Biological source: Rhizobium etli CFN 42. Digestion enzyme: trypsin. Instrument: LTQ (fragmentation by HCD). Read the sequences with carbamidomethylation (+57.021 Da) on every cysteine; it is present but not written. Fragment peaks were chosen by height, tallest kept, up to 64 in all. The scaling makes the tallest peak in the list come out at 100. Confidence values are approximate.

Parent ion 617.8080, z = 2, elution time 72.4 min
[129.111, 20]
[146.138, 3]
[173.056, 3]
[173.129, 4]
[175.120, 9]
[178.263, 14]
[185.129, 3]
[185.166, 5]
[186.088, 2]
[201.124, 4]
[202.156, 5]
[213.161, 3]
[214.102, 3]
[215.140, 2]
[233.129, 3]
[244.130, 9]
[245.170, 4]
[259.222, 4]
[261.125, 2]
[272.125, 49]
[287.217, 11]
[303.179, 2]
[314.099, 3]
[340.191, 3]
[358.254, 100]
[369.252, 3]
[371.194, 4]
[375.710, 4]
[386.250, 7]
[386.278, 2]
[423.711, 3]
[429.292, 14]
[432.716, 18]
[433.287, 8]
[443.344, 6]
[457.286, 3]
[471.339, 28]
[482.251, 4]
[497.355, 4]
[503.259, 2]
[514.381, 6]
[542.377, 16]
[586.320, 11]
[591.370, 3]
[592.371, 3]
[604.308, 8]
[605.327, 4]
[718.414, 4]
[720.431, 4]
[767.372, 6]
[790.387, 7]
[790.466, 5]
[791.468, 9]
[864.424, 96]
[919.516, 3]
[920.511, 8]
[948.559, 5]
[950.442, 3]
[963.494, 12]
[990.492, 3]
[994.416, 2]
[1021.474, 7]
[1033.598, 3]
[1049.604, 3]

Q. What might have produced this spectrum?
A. DGVVPYTAQER
Estimated confidence: almost certain

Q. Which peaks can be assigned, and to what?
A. 175.120 y(1) | 503.259 y(4) | 604.308 y(5) | 767.372 y(6) | 864.424 y(7) | 432.716 y(7)++ | 963.494 y(8) | 482.251 y(8)++ | 173.056 b(2) | 272.125 b(3) | 371.194 b(4) | 423.711 y(7)-H2O++ | 244.130 a(3)

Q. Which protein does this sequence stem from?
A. Lysophospholipase L2 protein (pldB, Q2K4A8), residues 259 to 269.

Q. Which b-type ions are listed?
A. b2, b3 and b4.

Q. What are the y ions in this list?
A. y1, y4, y5, y6, y7 and y8.